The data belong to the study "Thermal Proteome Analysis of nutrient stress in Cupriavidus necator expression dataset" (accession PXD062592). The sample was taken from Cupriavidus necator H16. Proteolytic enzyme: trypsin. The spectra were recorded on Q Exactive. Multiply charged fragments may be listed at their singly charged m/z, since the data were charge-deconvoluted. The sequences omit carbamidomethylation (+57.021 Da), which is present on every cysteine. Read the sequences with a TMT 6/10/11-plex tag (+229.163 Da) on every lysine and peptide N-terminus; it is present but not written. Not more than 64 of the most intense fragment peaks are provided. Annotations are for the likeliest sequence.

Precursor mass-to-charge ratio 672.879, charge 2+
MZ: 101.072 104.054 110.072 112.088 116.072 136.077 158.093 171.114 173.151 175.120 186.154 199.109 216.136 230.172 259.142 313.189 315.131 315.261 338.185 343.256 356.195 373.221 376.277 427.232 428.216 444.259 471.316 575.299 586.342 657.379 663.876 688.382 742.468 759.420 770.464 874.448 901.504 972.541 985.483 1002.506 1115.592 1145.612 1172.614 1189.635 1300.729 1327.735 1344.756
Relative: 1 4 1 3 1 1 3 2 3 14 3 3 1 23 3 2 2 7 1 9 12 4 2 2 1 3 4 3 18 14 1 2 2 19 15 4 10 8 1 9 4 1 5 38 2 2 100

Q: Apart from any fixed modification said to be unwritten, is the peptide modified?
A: No, there is none to report.

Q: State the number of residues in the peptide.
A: The peptide is 10 residues long.

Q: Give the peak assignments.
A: imm(Q) 101.072 | imm(M) 104.054 | imm(R-NH3) 112.088 | y1-NH3 158.093 | internal PT-CO 171.114 | y1 175.120 | internal PT 199.109 | cleaved tag 230.172 | y2-NH3 259.142 | internal QDA 315.131 | a1 315.261 | b1 343.256 | y3-NH3 356.195 | y3 373.221 | y4-NH3 427.232 | internal QDAI 428.216 | y4 444.259 | b2 471.316 | y5 575.299 | b3 586.342 | b4 657.379 | prec-H2O^2 663.876 | y6 688.382 | a5 742.468 | y7 759.420 | b5 770.464 | y8 874.448 | b6 901.504 | b7 972.541 | y9-NH3 985.483 | y9 1002.506 | prec 1344.756

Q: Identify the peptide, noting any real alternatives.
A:
- LQDAIMAPTR, secure, 99%

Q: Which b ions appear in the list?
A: b1, b2, b3, b4, b5, b6 and b7.

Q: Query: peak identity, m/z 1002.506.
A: m/z 1002.506, ion y9, the last 9 residues (QDAIMAPTR), charge 1+.

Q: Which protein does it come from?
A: Phosphoribosylformylglycinamidine cyclo-ligase (purM, Q0K769), residues 222 to 231.